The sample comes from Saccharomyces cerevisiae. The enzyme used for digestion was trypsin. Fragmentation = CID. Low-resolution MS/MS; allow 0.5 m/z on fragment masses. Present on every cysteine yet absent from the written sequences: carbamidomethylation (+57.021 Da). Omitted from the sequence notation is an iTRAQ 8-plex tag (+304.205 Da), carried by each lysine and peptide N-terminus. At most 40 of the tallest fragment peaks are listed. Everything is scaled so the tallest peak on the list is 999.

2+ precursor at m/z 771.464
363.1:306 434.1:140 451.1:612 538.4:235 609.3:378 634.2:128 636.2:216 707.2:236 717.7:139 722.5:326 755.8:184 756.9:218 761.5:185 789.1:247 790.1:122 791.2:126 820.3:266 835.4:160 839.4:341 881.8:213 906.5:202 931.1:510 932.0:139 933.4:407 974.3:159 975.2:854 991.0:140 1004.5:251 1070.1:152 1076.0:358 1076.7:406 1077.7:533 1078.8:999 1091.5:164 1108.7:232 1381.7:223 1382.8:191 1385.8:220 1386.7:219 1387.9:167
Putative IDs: {"EMAALIASK": "99%"}
PTMs: only the fixed ones | Share of listed intensity explained: 34% | Bond coverage: 7 of 8 | Organism: Saccharomyces cerevisiae
Peak labels:
451.1 → y1
538.4 → y2
609.3 → y3
722.5 → y4
835.4 → y5
906.5 → y6
1108.7 → y8
434.1 → b1
636.2 → b3
707.2 → b4
820.3 → b5
933.4 → b6
1004.5 → b7
1091.5 → b8